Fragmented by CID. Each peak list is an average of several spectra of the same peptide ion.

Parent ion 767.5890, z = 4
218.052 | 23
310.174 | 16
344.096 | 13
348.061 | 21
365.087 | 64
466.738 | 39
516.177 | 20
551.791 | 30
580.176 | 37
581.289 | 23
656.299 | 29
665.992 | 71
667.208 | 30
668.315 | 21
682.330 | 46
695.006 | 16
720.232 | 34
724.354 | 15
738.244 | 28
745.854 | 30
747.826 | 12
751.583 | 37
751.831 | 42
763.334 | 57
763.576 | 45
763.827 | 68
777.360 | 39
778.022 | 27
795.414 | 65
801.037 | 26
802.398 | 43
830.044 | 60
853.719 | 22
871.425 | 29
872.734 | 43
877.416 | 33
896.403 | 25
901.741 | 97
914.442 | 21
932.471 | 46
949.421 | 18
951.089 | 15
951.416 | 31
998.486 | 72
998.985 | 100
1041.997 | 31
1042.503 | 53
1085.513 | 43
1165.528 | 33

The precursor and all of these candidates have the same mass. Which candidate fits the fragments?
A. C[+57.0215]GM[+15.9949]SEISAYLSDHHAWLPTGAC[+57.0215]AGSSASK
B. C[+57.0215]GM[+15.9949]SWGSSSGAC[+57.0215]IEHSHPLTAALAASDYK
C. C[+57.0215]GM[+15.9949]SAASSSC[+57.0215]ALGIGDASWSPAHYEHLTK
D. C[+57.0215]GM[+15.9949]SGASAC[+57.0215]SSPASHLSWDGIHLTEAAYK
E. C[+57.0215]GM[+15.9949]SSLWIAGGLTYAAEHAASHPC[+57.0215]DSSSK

D, i.e. C[+57.0215]GM[+15.9949]SGASAC[+57.0215]SSPASHLSWDGIHLTEAAYK.

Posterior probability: 99%
Ion assignments: b2 218.05, y2 310.17, b3 365.09, y8^2+ 466.74, b6-64 516.18, y10^2+ 551.79, b6 580.18, y5 581.29, y18^3+ 665.99, b7 667.21, y6 682.33, y19^3+ 695.01, b8-18 720.23, b8 738.24, y13^2+ 745.85, precursor-64^4+ 751.58, precursor-64^4+ isotope 751.83, y21^3+ 777.36, y7 795.41, y22^3+ 801.04, y14^2+ 802.40, y23^3+ 830.04, y24^3+ 853.72, y25^3+ 872.73, y26^3+ 901.74, y16^2+ 914.44, y8 932.47, y18^2+ 998.49, y18^2+ isotope 998.99, y19^2+ 1042.00, y19^2+ isotope 1042.50, y20^2+ 1085.51, y21^2+ 1165.53